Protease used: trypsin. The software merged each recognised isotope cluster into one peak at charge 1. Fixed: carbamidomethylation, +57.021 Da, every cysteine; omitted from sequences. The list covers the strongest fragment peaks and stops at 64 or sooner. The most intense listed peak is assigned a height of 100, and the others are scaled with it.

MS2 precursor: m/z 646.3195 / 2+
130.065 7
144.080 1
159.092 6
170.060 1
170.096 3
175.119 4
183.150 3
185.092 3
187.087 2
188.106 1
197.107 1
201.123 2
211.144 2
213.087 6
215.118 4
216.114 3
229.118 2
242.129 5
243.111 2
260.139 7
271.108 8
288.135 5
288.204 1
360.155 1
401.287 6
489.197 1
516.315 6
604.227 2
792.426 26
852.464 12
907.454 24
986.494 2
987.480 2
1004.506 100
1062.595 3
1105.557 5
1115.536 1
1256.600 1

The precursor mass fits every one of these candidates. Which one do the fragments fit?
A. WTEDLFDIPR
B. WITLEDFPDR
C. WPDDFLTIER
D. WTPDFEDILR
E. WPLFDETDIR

D, which is WTPDFEDILR. b and y ions matched: 4 for A, 2 for B, 2 for C, 9 for D and 3 for E.

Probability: 99%
Labelled peaks:
175.119 → y1+
288.204 → y2+
401.287 → y3+
516.315 → y4+
792.426 → y6+
907.454 → y7+
1004.506 → y8+
1105.557 → y9+
288.135 → b2+
986.494 → y8-H2O+
987.480 → y8-NH3+
260.139 → a2+
185.092 → internal-PD-CO
201.123 → internal-DI-CO
213.087 → internal-PD
229.118 → internal-DI
360.155 → internal-PDF
489.197 → internal-PDFE
604.227 → internal-PDFED
159.092 → W immonium